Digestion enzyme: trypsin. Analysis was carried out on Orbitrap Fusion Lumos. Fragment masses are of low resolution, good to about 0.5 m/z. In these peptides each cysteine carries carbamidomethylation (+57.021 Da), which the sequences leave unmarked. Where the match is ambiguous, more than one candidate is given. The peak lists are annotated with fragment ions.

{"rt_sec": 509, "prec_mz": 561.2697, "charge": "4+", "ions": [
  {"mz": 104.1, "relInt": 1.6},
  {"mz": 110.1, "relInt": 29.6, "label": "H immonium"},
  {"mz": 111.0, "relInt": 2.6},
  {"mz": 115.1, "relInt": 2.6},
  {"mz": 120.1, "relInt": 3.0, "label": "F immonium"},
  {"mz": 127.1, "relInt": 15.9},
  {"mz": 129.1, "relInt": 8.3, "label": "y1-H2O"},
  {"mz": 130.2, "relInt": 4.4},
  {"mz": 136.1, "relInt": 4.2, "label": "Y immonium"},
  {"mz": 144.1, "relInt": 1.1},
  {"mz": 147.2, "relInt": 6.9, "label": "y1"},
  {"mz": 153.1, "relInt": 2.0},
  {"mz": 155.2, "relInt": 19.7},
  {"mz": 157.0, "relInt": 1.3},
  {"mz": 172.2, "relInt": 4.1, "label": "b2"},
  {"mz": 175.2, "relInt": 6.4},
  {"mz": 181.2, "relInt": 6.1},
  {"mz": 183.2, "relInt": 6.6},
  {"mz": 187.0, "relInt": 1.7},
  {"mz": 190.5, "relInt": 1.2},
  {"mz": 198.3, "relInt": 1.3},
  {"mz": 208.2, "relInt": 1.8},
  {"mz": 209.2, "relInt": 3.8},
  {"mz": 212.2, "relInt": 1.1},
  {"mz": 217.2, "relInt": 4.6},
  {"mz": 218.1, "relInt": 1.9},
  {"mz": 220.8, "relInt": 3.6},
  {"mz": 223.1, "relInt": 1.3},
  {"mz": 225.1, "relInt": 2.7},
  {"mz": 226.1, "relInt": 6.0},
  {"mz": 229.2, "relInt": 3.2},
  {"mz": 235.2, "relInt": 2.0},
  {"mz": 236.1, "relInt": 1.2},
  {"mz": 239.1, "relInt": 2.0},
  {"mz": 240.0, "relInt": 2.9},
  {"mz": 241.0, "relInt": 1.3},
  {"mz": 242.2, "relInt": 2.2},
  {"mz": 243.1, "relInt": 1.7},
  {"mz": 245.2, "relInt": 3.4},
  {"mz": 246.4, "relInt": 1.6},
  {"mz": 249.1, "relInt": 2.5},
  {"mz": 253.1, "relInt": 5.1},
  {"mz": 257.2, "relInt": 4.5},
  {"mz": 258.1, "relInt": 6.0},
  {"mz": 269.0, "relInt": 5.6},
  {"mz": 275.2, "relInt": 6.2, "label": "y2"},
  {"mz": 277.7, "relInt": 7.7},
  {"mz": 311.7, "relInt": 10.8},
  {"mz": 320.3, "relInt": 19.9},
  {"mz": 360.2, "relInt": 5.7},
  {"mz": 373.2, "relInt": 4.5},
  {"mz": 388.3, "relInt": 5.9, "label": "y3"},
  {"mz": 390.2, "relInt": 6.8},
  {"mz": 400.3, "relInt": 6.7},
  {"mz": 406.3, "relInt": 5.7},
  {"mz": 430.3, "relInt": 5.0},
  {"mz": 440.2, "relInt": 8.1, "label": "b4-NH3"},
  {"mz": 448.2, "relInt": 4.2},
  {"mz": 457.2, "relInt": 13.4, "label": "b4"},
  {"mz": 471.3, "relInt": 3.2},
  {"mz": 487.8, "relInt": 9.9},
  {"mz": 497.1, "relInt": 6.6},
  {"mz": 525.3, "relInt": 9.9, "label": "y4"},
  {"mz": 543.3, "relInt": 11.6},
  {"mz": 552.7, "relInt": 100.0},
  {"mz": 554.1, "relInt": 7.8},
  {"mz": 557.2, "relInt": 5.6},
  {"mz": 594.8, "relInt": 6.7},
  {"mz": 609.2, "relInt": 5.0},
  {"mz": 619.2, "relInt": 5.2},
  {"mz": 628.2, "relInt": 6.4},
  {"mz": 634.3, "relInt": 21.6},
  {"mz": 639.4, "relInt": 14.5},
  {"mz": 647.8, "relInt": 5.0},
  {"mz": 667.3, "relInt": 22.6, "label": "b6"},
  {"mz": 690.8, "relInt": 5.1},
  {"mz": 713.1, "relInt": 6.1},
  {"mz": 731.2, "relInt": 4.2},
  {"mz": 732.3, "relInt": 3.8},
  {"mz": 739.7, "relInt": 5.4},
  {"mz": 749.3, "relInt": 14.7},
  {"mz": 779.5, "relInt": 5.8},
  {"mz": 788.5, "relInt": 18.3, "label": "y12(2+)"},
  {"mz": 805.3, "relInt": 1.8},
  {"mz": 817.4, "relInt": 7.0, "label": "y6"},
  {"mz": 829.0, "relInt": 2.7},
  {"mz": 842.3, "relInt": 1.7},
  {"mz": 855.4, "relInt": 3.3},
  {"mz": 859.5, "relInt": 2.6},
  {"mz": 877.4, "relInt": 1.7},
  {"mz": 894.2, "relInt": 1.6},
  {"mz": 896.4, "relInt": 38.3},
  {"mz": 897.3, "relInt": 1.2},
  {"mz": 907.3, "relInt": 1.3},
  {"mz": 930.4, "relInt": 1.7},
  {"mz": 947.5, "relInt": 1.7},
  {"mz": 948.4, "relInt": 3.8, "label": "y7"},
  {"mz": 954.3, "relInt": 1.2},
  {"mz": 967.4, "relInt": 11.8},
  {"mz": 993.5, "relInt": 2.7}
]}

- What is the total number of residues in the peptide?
  It has 18 residues.

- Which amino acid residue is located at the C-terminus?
  The residue is lysine (K).

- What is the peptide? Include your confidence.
  GNERPIPFDHMMYEHLQK
Confidence: confident

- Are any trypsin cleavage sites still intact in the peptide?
  No, none.